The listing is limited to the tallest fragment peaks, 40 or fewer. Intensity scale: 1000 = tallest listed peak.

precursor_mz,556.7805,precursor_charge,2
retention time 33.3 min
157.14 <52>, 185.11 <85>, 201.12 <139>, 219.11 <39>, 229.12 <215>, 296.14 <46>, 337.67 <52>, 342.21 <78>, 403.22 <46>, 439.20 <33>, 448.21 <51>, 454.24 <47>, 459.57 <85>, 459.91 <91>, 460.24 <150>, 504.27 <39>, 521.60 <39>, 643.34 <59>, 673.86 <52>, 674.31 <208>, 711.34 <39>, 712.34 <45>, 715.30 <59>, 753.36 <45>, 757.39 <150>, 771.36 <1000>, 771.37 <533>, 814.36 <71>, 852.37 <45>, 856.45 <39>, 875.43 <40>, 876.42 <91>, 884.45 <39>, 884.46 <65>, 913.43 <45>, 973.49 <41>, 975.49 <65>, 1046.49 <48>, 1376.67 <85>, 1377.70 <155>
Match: DLLPPEDASR
Conf.: 90%
Molecular formula: C47H77N13O18
Intensity explained: 41%
Bond coverage: 4 of 9
Precursor neutral mass: 1111.546 Da
Order not fixed by the main ion series: D1-L2, P5-E6, D7-R10
What each peak is: a2 at 201.12; b2 at 229.12; b3 at 342.21; y4 at 448.21; y6 at 674.31; y7-H2O at 753.36; y7 at 771.36; y8 at 884.45

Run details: Digestion was done with trypsin.